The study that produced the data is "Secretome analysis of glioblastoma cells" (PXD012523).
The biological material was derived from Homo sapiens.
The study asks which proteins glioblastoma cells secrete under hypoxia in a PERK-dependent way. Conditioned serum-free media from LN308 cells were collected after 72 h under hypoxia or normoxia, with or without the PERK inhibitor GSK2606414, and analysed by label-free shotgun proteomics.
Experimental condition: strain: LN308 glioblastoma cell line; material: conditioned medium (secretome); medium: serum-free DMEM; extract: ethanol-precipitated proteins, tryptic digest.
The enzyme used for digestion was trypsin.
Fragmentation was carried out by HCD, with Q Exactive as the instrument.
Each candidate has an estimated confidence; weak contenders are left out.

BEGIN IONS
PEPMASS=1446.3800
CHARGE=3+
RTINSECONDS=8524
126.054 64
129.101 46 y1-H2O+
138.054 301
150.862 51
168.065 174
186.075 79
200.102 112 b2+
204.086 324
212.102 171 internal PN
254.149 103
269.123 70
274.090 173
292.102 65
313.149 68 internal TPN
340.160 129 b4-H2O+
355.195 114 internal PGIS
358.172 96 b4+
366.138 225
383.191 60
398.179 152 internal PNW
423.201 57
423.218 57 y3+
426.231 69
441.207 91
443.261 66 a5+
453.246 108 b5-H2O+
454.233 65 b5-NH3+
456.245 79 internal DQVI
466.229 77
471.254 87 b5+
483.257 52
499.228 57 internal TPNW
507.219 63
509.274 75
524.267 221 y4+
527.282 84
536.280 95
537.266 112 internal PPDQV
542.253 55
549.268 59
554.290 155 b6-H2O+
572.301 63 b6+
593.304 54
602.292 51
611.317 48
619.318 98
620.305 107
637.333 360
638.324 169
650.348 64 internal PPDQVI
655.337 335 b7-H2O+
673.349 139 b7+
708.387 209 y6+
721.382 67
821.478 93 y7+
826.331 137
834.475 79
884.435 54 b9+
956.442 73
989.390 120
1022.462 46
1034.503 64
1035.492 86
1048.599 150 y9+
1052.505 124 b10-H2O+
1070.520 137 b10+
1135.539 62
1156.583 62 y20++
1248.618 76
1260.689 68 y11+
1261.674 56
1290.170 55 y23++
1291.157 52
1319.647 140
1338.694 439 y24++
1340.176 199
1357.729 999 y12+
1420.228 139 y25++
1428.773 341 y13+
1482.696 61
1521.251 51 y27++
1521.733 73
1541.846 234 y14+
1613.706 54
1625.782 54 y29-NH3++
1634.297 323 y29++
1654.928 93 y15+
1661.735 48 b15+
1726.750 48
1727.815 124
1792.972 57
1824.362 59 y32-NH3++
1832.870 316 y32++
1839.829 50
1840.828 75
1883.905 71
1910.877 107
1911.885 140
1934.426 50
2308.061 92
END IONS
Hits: {"AQGTLTTPNWPESDYPPGISC(cam)SWHIIAPPDQVIALTFEK": "confident, 99%"}
Modifications: carbamidomethylation on C21
Matched intensity: 54%
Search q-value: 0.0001
Protein match: Procollagen C-endopeptidase enhancer 1 (PCOLCE, Q15113)
Taxon: Homo sapiens
Neutral mass: 4336.118 Da
Stretches of unproven order: A1-Q2, G3-T4, P8-N9, P11-E12, S13-D14, P17-I19, S20-H24, P29-D30, Q31-V32, A34-L35, F37-K39